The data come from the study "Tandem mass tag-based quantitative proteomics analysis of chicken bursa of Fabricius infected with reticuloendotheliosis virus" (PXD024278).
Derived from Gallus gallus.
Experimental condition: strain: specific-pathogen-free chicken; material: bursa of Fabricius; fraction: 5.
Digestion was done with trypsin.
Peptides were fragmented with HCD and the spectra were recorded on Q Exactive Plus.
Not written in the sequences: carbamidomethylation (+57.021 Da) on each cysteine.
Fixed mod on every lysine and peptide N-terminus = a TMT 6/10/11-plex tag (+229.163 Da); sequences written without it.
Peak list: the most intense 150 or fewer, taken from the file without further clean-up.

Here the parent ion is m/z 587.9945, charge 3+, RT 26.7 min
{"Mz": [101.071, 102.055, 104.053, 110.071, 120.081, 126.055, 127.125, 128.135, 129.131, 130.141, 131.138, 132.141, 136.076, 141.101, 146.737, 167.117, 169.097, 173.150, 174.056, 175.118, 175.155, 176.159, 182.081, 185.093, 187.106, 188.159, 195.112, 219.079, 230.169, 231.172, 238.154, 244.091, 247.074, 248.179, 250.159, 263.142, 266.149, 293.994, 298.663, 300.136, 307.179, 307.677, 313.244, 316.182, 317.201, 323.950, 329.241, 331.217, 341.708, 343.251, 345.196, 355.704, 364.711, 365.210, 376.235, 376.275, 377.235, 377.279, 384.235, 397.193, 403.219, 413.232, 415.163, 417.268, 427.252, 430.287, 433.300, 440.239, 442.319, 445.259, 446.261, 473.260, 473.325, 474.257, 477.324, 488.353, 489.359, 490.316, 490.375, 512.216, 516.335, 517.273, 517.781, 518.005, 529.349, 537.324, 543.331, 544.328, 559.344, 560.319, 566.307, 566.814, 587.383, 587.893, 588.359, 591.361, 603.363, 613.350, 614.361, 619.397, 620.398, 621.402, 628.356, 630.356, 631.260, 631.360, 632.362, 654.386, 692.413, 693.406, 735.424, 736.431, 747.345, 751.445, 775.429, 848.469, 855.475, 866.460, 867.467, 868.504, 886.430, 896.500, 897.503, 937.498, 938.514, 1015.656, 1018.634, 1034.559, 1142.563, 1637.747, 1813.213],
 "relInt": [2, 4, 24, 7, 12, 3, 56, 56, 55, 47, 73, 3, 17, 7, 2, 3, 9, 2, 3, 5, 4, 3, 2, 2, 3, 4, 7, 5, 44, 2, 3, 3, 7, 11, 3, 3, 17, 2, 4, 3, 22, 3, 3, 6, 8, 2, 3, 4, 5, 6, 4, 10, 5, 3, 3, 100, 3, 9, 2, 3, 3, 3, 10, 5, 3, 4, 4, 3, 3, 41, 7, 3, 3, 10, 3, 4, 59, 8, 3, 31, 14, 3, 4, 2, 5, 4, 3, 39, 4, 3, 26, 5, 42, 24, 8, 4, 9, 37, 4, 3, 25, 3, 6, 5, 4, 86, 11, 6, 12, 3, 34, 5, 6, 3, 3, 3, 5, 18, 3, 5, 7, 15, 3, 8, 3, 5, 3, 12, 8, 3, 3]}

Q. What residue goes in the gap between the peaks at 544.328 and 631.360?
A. The step is 87.032; serine (S) has residue mass 87.032 and matches it.

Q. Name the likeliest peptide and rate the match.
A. SQVSPPAMDMLK
Assignment confidence: firm

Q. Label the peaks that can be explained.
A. 376.275 is y1; 631.360 is b4; 131.138 is reporter; 489.359 is y2; 128.135 is reporter; 127.125 is reporter; 129.131 is reporter; 130.141 is reporter; 230.169 is cleaved tag; 445.259 is b2; 544.328 is b3; 613.350 is b4-H2O; 735.424 is y4; 512.216 is int(PPAMD); 566.307 is y8^2+; 620.398 is y3; 104.053 is imm(M); 866.460 is y5; 266.149 is int(PPA); 896.500 is b7; 516.335 is a3; 1034.559 is y7; 632.362 is b4 isotope; 415.163 is int(PAMD); 603.363 is a4; 169.097 is int(PA); 377.279 is y1 isotope; 1142.563 is b9; 937.498 is y6; 317.201 is b1; 195.112 is int(PP); 247.074 is int(MD); 446.261 is b2 isotope; 141.101 is int(PA-CO); 868.504 is a7; 219.079 is int(MD-CO); 566.814 is y8^2+ isotope; 417.268 is a2; 736.431 is y4 isotope; 517.781 is y7^2+; 167.117 is int(PP-CO); 132.141 is reporter isotope; 897.503 is b7 isotope; 621.402 is y3 isotope; 867.467 is y5 isotope; 300.136 is int(PAM); 187.106 is int(VS); 427.252 is b2-H2O; 185.093 is int(SP); 231.172 is cleaved tag isotope; 101.071 is imm(Q)

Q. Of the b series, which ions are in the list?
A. b1, b2, b3, b4, b7 and b9.

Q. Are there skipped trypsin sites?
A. Zero missed sites.

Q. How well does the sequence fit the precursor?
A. The theoretical value, m/z 587.9930, yields a relative error of +2.6 ppm.

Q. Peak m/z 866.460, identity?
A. m/z: 866.460 | Ion: y5 | Description: the last 5 residues (MDMLK), charge 1+